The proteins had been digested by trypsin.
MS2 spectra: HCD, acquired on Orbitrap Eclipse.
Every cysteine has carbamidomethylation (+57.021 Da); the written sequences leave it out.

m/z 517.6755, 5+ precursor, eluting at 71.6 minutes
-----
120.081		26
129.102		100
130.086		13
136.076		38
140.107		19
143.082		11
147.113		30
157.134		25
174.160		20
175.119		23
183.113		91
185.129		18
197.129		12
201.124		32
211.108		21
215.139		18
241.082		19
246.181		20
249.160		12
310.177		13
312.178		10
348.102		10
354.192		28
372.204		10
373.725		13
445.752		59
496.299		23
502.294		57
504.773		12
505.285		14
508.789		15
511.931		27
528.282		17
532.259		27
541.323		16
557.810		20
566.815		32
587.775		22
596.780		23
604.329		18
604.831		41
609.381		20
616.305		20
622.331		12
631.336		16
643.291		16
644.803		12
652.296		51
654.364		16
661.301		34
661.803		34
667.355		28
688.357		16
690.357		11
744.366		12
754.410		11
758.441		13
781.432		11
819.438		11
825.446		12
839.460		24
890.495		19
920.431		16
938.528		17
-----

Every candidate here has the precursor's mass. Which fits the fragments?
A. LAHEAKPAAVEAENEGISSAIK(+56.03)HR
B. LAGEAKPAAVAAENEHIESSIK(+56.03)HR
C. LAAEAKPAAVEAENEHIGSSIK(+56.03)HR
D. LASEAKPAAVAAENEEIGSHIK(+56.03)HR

It's D: LASEAKPAAVAAENEEIGSHIK(+56.03)HR. b and y ions matched to peaks: 6 for A, 5 for B, 7 for C and 15 for D.

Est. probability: 90%
Peak annotations:
157.13  a2
175.12  y1
185.13  b2
312.18  y2
373.73  y5++
445.75  y7++
496.30  y3
502.29  y8++
505.29  b11++
557.81  y9-H2O++
566.82  y9++
609.38  y4
622.33  y10-H2O++
631.34  y10++
688.36  y11++
744.37  y12-NH3++
839.46  b9
890.50  y7
938.53  b10